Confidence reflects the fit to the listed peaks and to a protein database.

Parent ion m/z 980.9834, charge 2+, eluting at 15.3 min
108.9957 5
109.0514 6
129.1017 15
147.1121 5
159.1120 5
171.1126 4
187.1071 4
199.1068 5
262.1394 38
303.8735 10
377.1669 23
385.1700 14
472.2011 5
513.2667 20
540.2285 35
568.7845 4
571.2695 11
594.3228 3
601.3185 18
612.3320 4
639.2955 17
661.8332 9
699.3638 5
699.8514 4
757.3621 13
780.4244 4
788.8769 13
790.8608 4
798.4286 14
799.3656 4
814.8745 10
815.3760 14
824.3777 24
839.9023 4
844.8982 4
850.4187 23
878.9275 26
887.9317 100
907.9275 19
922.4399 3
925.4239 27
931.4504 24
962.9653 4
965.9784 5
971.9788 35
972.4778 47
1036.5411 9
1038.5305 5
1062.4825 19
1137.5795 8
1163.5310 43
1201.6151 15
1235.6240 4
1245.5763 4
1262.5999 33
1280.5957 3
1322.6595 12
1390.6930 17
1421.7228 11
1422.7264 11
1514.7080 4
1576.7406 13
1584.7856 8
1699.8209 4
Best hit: VSPTGEKVTHTGQVYDDK
Confidence in the match: high
Elemental formula: C84H133N23O31; Theoretical neutral mass: 1959.9538 Da; Precursor mass error: -0.8 ppm; Intensity explained: 84%; Backbone bonds with an ion: 14 of 17; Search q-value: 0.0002; Protein: NADH dehydrogenase [ubiquinone] iron-sulfur protein 6, mitochondrial (NDUFS6, O75380); Location: 32-49; Taxon: Homo sapiens; Neutral mass: 1959.952 Da
Ion assignments:
108.9957 5 n/a
109.0514 6 n/a
129.1017 15 y1-H2O
147.1121 5 y1
159.1120 5 a2
171.1126 4 int(PT-CO)
187.1071 4 b2
199.1068 5 int(PT)
262.1394 38 y2
303.8735 10 n/a
377.1669 23 y3
385.1700 14 int(PTGE)
472.2011 5 n/a
513.2667 20 int(PTGEK)
540.2285 35 y4
568.7845 4 n/a
571.2695 11 b6
594.3228 3 n/a
601.3185 18 n/a
612.3320 4 int(PTGEKV)
639.2955 17 y5
661.8332 9 b13 2+
699.3638 5 b7
699.8514 4 n/a
757.3621 13 n/a
780.4244 4 b8-H2O
788.8769 13 y14 2+
790.8608 4 n/a
798.4286 14 b8
799.3656 4 n/a
814.8745 10 n/a
815.3760 14 n/a
824.3777 24 y7
839.9023 4 n/a
844.8982 4 n/a
850.4187 23 b16 2+
878.9275 26 y16-H2O 2+
887.9317 100 y16 2+
907.9275 19 b17 2+
922.4399 3 y17-H2O 2+
925.4239 27 y8
931.4504 24 y17 2+
962.9653 4 n/a
965.9784 5 n/a
971.9788 35 precursor-H2O 2+
972.4778 47 precursor-NH3 2+
1036.5411 9 b10
1038.5305 5 n/a
1062.4825 19 y9
1137.5795 8 b11
1163.5310 43 y10
1201.6151 15 n/a
1235.6240 4 n/a
1245.5763 4 y11-NH3
1262.5999 33 y11
1280.5957 3 n/a
1322.6595 12 b13
1390.6930 17 y12
1421.7228 11 b14
1422.7264 11 b14 13C
1514.7080 4 n/a
1576.7406 13 y14
1584.7856 8 b15
1699.8209 4 b16

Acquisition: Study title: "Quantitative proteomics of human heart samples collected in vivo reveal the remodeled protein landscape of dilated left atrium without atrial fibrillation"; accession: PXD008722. Taxonomy: Homo sapiens. Recorded for this sample: material: right atrium biopsy; clinical group: mitral valve regurgitation; fraction: 6. The protease used was trypsin. Measured on Q Exactive (HCD).